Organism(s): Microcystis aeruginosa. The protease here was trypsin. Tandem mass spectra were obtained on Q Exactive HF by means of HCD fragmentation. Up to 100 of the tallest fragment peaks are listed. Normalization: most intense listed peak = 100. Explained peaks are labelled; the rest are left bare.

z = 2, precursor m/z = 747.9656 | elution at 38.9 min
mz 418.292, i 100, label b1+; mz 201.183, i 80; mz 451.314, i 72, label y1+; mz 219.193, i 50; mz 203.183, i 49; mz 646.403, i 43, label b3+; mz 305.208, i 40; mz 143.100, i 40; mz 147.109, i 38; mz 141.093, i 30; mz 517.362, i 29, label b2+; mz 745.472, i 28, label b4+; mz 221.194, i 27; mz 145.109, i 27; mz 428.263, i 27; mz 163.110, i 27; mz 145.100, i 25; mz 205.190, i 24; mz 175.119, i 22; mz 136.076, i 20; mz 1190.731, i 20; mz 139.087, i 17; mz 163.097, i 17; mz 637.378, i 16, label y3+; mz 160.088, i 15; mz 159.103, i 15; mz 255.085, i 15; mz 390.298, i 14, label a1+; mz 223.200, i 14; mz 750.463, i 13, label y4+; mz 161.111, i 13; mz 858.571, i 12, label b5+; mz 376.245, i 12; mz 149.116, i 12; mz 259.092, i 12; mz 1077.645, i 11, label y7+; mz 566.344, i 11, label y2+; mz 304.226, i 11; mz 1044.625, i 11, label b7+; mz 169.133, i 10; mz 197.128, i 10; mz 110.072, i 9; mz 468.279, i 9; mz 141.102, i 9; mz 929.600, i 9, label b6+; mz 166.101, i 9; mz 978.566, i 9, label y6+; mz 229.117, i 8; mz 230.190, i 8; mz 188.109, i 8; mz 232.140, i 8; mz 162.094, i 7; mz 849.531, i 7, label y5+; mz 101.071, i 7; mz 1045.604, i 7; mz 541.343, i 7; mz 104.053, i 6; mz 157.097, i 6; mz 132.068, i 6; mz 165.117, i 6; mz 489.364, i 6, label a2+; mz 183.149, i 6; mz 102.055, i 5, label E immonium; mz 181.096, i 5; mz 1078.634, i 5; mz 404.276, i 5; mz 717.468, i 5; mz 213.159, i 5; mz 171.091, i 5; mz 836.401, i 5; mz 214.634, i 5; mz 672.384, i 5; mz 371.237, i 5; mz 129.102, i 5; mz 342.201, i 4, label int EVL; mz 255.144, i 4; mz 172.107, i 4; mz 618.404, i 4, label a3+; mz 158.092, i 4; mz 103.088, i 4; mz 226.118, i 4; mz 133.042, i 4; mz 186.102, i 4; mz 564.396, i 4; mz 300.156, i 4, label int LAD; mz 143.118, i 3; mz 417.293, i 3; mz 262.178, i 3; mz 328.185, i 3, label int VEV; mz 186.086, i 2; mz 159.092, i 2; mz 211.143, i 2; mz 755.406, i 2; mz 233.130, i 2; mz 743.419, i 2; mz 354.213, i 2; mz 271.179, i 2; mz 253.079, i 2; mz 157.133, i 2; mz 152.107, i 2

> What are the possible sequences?
[iTRAQ8plex]-LVEVLADK[iTRAQ8plex] (0.99)

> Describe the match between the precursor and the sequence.
With a calculated m/z of 747.9712, the error comes to -7.5 ppm.

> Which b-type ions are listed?
b1, b2, b3, b4, b5, b6 and b7.